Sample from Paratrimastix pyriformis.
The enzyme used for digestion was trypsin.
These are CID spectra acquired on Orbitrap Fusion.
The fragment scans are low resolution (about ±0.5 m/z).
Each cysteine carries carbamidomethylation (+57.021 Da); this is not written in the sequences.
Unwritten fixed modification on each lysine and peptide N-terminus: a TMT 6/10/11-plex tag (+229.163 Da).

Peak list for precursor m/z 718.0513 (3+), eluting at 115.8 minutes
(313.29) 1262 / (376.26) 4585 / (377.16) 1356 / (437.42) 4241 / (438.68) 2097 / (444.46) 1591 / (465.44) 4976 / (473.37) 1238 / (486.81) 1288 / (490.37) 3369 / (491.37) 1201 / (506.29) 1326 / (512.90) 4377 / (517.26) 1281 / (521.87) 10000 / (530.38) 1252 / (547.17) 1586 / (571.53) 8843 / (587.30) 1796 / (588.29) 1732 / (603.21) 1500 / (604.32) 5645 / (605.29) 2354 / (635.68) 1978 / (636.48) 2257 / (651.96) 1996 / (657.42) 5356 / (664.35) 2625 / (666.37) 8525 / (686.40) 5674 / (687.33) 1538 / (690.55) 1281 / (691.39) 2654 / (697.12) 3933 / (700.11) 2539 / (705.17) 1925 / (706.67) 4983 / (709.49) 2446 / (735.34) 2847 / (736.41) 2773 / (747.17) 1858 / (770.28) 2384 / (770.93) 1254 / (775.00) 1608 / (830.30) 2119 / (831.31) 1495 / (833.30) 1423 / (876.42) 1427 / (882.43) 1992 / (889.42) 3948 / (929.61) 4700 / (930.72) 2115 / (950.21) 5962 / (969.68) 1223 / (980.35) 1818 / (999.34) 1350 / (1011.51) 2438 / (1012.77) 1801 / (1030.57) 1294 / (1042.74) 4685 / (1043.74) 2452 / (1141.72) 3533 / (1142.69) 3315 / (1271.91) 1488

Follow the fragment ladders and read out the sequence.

With a charge of 3+, the precursor at m/z 718.0513 amounts to 2151.132 Da as a neutral molecule.

Starting from water plus a proton (19.018), the y series reads from the C-terminus:
y1 376.26: +357.24 = K(+229.16)
y2 490.37: +114.11 = N
y3 604.32: +113.95 = N
y4 735.34: +131.02 = M
y5 882.43: +147.09 = tentatively F, or M(+15.99)
y6 1011.51: +129.08 = E
Gap between the last y ion and the whole peptide (MH+): 1140.63 = an open gap

b-ion series, N-terminus onward, starting at 1.007 (a proton):
b(n) 830.30: +829.29 = an open gap
b(n) 929.61: +99.31 = V
b(n) 1042.74: +113.13 = L/I
b(n) 1141.72: +98.98 = V

Reading, N- to C-terminus: [829.29]VLVE[147.09]MNNK (unresolved stretches are given as masses). Each L may be isoleucine.

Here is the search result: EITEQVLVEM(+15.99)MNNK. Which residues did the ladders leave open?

(+229.16)-EITEQ accounts for the 829.29 gap (calc. 829.438).
M(+15.99) accounts for the 147.09 gap (calc. 147.035).
Calculated mass 2151.132 Da; observed 2151.132 Da.

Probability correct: 98%
Ions assigned:
ion	m/z
y1	376.26
y1 isotope	377.16
a2	444.46
y2-NH3	473.37
y2	490.37
y2 isotope	491.37
y6(2+)	506.29
b7-H2O(2+)	512.90
b7(2+)	521.87
b8(2+)	571.53
y3-NH3	587.30
y3	604.32
y3 isotope	605.29
b10(2+)	709.49
y4	735.34
b11(2+)	775.00
b5	830.30
y5	882.43
b13(2+)	889.42
b6	929.61
b6 isotope	930.72
y6	1011.51
b7	1042.74
b7 isotope	1043.74
b8	1141.72